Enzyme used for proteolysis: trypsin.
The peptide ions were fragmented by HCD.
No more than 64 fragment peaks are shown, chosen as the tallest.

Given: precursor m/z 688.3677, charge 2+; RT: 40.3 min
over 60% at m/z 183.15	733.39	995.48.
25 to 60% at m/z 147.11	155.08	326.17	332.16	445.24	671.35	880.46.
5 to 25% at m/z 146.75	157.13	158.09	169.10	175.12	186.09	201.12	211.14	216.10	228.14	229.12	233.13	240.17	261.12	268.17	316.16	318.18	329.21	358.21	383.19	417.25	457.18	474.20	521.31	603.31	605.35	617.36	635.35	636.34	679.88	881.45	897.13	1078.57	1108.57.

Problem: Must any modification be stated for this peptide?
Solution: The answer is no.

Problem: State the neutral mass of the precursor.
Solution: 1374.721 Da, found by subtracting 1.00728 from the m/z and multiplying the difference by 2.

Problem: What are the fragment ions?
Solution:
y1+ 147.11
y4+ 521.31
y5+ 636.34
y6+ 733.39
y7+ 880.46
y8+ 995.48
y9+ 1108.57
y10++ 603.31
b3+ 268.17
a3+ 240.17
PID internal 326.17
GPID internal 383.19
PDFN internal 474.20

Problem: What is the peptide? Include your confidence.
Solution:
- IGPIDFPDFNIK (secure)

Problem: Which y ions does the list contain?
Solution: y1, y4, y5, y6, y7, y8, y9 and y10.

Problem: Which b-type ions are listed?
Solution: b3.

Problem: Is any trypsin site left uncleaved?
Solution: No.